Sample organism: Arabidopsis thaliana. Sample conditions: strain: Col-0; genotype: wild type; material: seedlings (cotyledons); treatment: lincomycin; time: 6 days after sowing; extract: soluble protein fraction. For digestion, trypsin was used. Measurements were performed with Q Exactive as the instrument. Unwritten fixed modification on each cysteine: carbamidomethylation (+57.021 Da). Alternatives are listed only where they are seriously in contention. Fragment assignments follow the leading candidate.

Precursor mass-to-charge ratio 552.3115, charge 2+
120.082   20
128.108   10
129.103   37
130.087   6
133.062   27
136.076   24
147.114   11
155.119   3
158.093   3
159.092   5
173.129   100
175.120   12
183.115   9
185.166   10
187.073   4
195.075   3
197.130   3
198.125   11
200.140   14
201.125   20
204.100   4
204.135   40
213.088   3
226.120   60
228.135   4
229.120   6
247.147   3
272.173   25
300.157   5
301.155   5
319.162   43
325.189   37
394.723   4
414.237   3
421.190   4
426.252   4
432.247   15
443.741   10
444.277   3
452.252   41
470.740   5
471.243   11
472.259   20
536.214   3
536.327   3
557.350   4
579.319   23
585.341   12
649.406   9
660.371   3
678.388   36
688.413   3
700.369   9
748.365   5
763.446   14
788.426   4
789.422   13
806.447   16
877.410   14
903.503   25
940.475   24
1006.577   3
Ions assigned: {"y1+": 147.114, "y2+": 204.135, "y3+": 319.162, "y4+": 432.247, "y5+": 579.319, "y6+": 678.388, "y7+": 806.447, "y8+": 903.503, "y8++": 452.252, "b2+": 201.125, "y1-H2O+": 129.103, "y1-NH3+": 130.087, "y3-H2O+": 301.155, "y4-H2O+": 414.237, "y7-NH3+": 789.422, "y8-NH3++": 443.741, "b2-H2O+": 183.115, "b9-NH3+": 940.475, "a2+": 173.129, "internal VP": 197.130, "internal PQ-CO": 198.125, "internal QV-CO": 200.140, "internal PQ": 226.120, "internal QV": 228.135, "internal IN(deam)": 229.120, "internal VF": 247.147, "internal VPQ": 325.189, "internal PQVF": 472.259, "internal PQVFI": 585.341, "internal PQVFIN(deam)": 700.369, "immonium F": 120.082}
Possible identities:
1. TVPQVFIN(deam)GK	0.99
Share of listed intensity explained: 74%
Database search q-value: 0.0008
Precursor neutral mass: 1102.608 Da